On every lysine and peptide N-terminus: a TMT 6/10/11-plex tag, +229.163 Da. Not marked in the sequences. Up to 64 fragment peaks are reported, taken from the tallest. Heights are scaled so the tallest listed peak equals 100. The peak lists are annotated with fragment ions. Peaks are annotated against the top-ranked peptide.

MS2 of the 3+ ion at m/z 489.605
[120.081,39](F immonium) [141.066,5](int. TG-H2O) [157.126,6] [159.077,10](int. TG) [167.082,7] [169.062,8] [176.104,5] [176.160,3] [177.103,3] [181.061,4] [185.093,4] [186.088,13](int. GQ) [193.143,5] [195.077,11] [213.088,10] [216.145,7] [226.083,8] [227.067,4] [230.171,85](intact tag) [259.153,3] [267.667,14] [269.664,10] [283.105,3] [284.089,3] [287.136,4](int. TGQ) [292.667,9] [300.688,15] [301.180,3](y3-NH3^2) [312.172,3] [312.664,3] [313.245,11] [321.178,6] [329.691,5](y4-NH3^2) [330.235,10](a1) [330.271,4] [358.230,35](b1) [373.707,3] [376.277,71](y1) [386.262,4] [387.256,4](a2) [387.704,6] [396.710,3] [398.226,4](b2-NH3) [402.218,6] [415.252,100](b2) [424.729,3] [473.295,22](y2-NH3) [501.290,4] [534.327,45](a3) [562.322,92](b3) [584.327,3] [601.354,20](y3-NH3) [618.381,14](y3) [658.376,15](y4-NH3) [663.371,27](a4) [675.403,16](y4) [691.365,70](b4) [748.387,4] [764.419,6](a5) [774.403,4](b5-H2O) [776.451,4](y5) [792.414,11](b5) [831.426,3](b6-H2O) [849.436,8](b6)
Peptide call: QGFETGQNK (99%)
Calculated mass: 1465.7931 Da
Matched intensity: 78%
Bonds covered: 7 of 8
Protein's organism: Drosophila melanogaster
Residues the ladder does not order: Q7-N8

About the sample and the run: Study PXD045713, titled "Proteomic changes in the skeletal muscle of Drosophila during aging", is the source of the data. Derived from Drosophila melanogaster. Conditions of this sample: run type: fraction series; strain: w1118; material: thorax (skeletal muscle), male; mixed conditions: age 1 week and 8 weeks; fraction: 15. The protease here was trypsin. These are HCD spectra acquired on Orbitrap Fusion.